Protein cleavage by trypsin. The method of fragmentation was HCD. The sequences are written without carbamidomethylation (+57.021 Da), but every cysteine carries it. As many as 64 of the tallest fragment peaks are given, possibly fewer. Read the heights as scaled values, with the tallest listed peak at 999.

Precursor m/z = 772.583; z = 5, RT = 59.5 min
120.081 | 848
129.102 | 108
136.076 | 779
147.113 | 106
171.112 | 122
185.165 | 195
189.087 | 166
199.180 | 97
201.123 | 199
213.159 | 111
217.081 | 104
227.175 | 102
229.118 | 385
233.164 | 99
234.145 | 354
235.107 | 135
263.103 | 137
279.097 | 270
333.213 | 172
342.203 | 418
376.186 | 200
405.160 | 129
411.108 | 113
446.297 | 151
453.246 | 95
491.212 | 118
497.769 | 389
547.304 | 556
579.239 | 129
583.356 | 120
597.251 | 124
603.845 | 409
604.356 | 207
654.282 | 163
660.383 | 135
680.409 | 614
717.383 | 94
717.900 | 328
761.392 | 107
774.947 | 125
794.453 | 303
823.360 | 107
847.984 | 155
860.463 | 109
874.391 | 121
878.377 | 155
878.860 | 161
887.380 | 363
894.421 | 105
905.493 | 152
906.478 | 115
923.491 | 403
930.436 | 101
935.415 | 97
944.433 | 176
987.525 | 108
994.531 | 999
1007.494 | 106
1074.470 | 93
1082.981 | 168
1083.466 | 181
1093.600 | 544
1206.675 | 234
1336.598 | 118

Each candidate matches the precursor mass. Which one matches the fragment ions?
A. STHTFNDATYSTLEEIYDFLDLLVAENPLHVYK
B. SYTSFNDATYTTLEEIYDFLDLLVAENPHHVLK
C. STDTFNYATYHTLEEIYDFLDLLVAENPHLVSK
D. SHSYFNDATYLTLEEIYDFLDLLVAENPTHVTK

Option C: STDTFNYATYHTLEEIYDFLDLLVAENPHLVSK. b and y ions matched in the spectrum: 2 for A, 1 for B, 21 for C and 2 for D.

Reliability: confident, 99%
What each peak is:
- 147.113: y1+ +K
- 234.145: y2+ +S
- 333.213: y3+ +V
- 446.297: y4+ +L
- 583.356: y5+ +H
- 680.409: y6+ +P
- 794.453: y7+ +N
- 923.491: y8+ +E
- 994.531: y9+ +A
- 497.769: y9++
- 1093.600: y10+ +V
- 547.304: y10++
- 1206.675: y11+ +L
- 603.845: y11++
- 660.383: y12++ +L
- 717.900: y13++ +D
- 847.984: y15++ +FL
- 905.493: y16++ +D
- 189.087: b2+ +ST
- 405.160: b4+ +DT
- 887.380: b15++
- 129.102: y1-H2O+
- 453.246: y8-H2O++
- 878.377: b15-H2O++
- 935.415: b16-NH3++
- 171.112: VA internal
- 185.165: LV-CO internal
- 199.180: LL-CO internal
- 201.123: LD-CO internal
- 213.159: LV internal
- 217.081: TD internal
- 227.175: LL internal
- 229.118: LD internal
- 235.107: YA internal
- 263.103: DF internal
- 279.097: YD internal
- 342.203: LDL internal
- 376.186: DFL internal
- 491.212: DFLD internal
- 120.081: immonium F
- 136.076: immonium Y